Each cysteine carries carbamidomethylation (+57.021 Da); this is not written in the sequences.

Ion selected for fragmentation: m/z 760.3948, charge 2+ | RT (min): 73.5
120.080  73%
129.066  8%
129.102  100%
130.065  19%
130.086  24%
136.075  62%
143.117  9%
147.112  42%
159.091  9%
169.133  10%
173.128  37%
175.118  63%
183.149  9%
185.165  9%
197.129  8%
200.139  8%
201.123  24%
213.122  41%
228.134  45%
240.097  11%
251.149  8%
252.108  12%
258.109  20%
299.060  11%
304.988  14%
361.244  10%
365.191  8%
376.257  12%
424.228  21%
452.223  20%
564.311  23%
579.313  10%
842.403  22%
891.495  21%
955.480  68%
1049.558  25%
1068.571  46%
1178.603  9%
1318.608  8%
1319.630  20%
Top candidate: SLNHLLYDEFIR (0.99)
PTMs: none; Molecular formula: C70H106N18O20; Bonds covered: 6 of 11; Protein: DNA-dependent protein kinase catalytic subunit (Prkdc, P97313); Protein's organism: Mus musculus
Peaks accounted for: 120.080 (Imm-F), 136.075 (Imm-Y), 173.128 (a2), 175.118 (y1), 200.139 (int(LN-CO)), 201.123 (b2), 228.134 (int(LN)), 251.149 (int(HL)), 252.108 (int(NH)), 365.191 (int(LNH)), 424.228 (a4), 452.223 (b4), 564.311 (y4), 842.403 (y6), 955.480 (y7), 1068.571 (y8)

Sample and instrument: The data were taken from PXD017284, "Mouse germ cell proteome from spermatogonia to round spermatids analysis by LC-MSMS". Biological source: Mus musculus. Conditions of this sample: material: male germ cells; fraction: fraction 3. The protease here was trypsin. Fragmentation by HCD; spectra measured on Q Exactive HF.